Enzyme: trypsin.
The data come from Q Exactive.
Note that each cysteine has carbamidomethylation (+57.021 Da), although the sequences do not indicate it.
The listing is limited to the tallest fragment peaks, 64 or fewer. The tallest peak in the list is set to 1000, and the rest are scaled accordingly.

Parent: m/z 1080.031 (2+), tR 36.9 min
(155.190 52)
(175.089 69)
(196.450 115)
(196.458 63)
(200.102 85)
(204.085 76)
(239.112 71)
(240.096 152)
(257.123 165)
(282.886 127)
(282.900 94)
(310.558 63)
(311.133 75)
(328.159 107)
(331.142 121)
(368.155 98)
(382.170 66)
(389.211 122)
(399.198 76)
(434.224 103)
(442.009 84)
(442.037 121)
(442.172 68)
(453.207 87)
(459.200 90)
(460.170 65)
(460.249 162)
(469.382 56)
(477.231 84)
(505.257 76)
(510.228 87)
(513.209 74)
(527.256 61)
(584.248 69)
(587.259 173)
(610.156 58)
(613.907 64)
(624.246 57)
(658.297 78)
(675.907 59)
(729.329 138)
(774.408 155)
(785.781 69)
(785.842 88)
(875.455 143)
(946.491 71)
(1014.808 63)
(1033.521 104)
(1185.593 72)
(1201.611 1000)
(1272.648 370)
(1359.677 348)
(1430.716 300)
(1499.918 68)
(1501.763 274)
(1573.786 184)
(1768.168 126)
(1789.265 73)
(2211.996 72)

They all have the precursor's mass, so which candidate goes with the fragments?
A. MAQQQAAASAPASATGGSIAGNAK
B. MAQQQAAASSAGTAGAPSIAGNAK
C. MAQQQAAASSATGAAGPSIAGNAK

A: MAQQQAAASAPASATGGSIAGNAK.

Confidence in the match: 99%
Ion assignments: 389.211: y4 | 460.249: y5 +A | 774.408: y9 | 875.455: y10 +T | 946.491: y11 +A | 1033.521: y12 +S | 1201.611: y14 +PA | 1272.648: y15 +A | 1359.677: y16 +S | 1430.716: y17 +A | 1501.763: y18 +A | 331.142: b3 +MAQ | 459.200: b4 +Q | 587.259: b5 +Q | 658.297: b6 +A | 729.329: b7 +A | 442.172: b4-NH3 | 175.089: a2 | 200.102: internal-AQ | 257.123: internal-QQ | 328.159: internal-AQQ | 399.198: internal-QQAA